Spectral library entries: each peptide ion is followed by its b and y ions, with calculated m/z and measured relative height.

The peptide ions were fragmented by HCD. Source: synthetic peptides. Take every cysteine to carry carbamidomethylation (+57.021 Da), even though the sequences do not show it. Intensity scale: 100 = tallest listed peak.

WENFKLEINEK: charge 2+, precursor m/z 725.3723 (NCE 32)
> 147.113 = 42 "y1"
> 276.155 = 25 "y2"
> 316.129 = 66 "b2"
> 390.198 = 53 "y3"
> 430.172 = 42 "b3"
> 437.256 = 6 "y7^2"
> 503.282 = 52 "y4"
> 510.790 = 10 "y8^2"
> 567.811 = 49 "y9^2"
> 577.241 = 14 "b4"
> 632.325 = 98 "y5"
> 652.320 = 3 "b10^2"
> 705.336 = 3 "b5"
> 745.409 = 100 "y6"
> 818.420 = 14 "b6"
> 873.504 = 58 "y7"
> 947.462 = 18 "b7"
> 1020.572 = 32 "y8"
> 1060.546 = 10 "b8"
> 1134.615 = 57 "y9"
> 1174.589 = 7 "b9"
> 1263.658 = 17 "y10"
> 1303.632 = 7 "b10"

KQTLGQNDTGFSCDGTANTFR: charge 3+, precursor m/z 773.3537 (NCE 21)
> 175.119 = 17 "y1"
> 257.161 = 8 "b2"
> 322.187 = 23 "y2"
> 358.208 = 15 "b3"
> 423.235 = 26 "y3"
> 441.209 = 6 "y8^2"
> 443.225 = 8 "b8^2"
> 471.293 = 34 "b4"
> 493.749 = 21 "b9^2"
> 521.225 = 60 "y9^2"
> 522.259 = 17 "b10^2"
> 528.314 = 6 "b5"
> 537.278 = 57 "y4"
> 564.741 = 83 "y10^2"
> 595.794 = 42 "b11^2"
> 608.315 = 83 "y5"
> 638.275 = 30 "y11^2"
> 639.310 = 55 "b12^2"
> 656.373 = 25 "b6"
> 666.786 = 21 "y12^2"
> 709.363 = 36 "y6"
> 717.309 = 19 "y13^2"
> 719.325 = 23 "b13^2"
> 766.384 = 100 "y7"
> 770.416 = 13 "b7"
> 774.823 = 8 "y14^2"
> 776.838 = 57 "b14^2"
> 805.349 = 13 "b15^2"
> 831.844 = 11 "y15^2"
> 855.873 = 23 "b16^2"
> 881.411 = 100 "y8"
> 885.442 = 21 "b8"
> 891.392 = 9 "b17^2"
> 895.874 = 4 "y16^2"
> 924.384 = 17 "y17^2"
> 948.413 = 8 "b18^2"
> 980.926 = 8 "y18^2"
> 986.490 = 26 "b9"
> 998.937 = 6 "b19^2"
> 1031.450 = 6 "y19^2"
> 1041.442 = 64 "y9"
> 1043.512 = 45 "b10"
> 1128.474 = 74 "y10"
> 1190.580 = 47 "b11"
> 1275.542 = 8 "y11"
> 1277.612 = 21 "b12"
> 1332.564 = 13 "y12"
> 1433.611 = 2 "y13"
> 1437.643 = 4 "b13"

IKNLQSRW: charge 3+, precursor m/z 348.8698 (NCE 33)
> 205.097 = 25 "y1"
> 242.186 = 11 "b2"
> 356.229 = 29 "b3"
> 361.198 = 19 "y2"
> 448.230 = 100 "y3"
> 466.259 = 29 "y7^2"
> 576.289 = 44 "y4"
> 689.373 = 55 "y5"
> 803.416 = 75 "y6"

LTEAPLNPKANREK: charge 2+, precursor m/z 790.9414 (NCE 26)
> 215.139 = 20 "b2"
> 344.182 = 20 "b3"
> 415.219 = 20 "b4"
> 583.836 = 100 "y10^2"
> 619.354 = 80 "y11^2"
> 683.875 = 40 "y12^2"
> 734.399 = 20 "y13^2"
> 842.484 = 80 "y7"
> 956.527 = 20 "y8"
> 1166.664 = 80 "y10"

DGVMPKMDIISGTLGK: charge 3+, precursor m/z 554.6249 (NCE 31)
> 147.113 = 5 "y1"
> 173.056 = 7 "b2"
> 204.134 = 18 "y2"
> 272.124 = 30 "b3"
> 317.218 = 11 "y3"
> 338.205 = 4 "y7^2"
> 403.165 = 3 "b4"
> 418.266 = 5 "y4"
> 475.287 = 20 "y5"
> 562.320 = 100 "y6"
> 581.829 = 12 "y11^2"
> 630.355 = 34 "y12^2"
> 675.404 = 32 "y7"
> 695.875 = 25 "y13^2"
> 745.409 = 1 "y14^2"
> 759.353 = 5 "b7"
> 788.488 = 6 "y8"
> 874.380 = 38 "b8"
> 903.515 = 10 "y9"
> 987.464 = 28 "b9"
> 1034.555 = 16 "y10"
> 1162.650 = 4 "y11"
> 1259.703 = 1 "y12"

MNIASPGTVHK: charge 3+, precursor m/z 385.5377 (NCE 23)
> 147.113 = 10 "y1"
> 242.648 = 3 "y4^2"
> 246.091 = 65 "b2"
> 284.172 = 17 "y2"
> 319.685 = 100 "y6^2"
> 359.175 = 14 "b3"
> 363.201 = 48 "y7^2"
> 383.240 = 7 "y3"
> 398.719 = 29 "y8^2"
> 430.212 = 9 "b4"
> 455.261 = 25 "y9^2"
> 484.288 = 12 "y4"
> 512.283 = 19 "y10^2"
> 517.244 = 7 "b5"
> 541.309 = 33 "y5"
> 638.362 = 77 "y6"
> 725.394 = 48 "y7"
> 796.431 = 71 "y8"

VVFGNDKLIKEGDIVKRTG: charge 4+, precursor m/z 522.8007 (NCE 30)
> 199.144 = 10 "b2"
> 337.221 = 3 "y6^2"
> 423.246 = 2 "y8^2"
> 461.283 = 3 "y4"
> 487.767 = 3 "y9^2"
> 517.277 = 2 "b5"
> 551.814 = 3 "y10^2"
> 560.352 = 4 "y5"
> 562.656 = 3 "y15^3"
> 581.664 = 17 "y16^3"
> 608.356 = 4 "y11^2"
> 630.686 = 100 "y17^3"
> 663.709 = 16 "y18^3"
> 664.898 = 3 "y12^2"
> 673.436 = 2 "y6"
> 728.946 = 2 "y13^2"
> 760.399 = 2 "b7"
> 786.459 = 1 "y14^2"
> 843.481 = 2 "y15^2"
> 845.484 = 3 "y8"
> 871.992 = 3 "y16^2"

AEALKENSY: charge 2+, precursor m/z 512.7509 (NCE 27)
> 182.081 = 28 "y1"
> 201.087 = 75 "b2"
> 269.113 = 13 "y2"
> 272.124 = 25 "b3"
> 385.208 = 4 "b4"
> 412.711 = 3 "y7^2"
> 422.214 = 2 "b8^2"
> 512.199 = 1 "y4"
> 640.294 = 26 "y5"
> 642.346 = 4 "b6"
> 753.378 = 26 "y6"
> 756.389 = 10 "b7"
> 824.415 = 100 "y7"
> 843.421 = 19 "b8"
> 953.457 = 4 "y8"